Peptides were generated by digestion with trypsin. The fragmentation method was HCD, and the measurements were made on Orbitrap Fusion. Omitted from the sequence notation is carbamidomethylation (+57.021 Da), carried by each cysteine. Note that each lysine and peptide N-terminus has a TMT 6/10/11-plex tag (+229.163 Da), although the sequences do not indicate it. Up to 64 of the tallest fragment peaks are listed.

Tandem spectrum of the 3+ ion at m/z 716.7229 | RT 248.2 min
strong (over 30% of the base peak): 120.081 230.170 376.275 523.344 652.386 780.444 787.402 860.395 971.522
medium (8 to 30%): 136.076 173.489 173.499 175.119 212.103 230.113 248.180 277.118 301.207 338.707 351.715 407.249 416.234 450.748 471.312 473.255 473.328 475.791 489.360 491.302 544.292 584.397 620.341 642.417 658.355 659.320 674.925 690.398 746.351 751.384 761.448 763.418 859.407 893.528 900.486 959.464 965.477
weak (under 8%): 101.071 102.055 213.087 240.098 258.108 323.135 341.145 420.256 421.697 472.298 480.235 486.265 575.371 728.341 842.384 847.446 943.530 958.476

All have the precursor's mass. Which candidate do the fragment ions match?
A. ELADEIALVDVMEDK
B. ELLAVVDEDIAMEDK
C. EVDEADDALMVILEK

Option: A; peptide: ELADEIALVDVMEDK. b and y ions that find a matching peak: 10 for A, 5 for B and 1 for C.

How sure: 0.99
Labelled peaks:
| m/z | ion |
|---|---|
| 102.055 | immonium E |
| 230.170 | whole tag |
| 376.275 | y1 |
| 472.298 | b2 |
| 491.302 | y2 |
| 620.341 | y3 |
| 658.355 | b4 |
| 751.384 | y4 |
| 787.402 | b5 |
| 900.486 | b6 |
| 943.530 | a7 |
| 965.477 | y6 |
| 971.522 | b7 |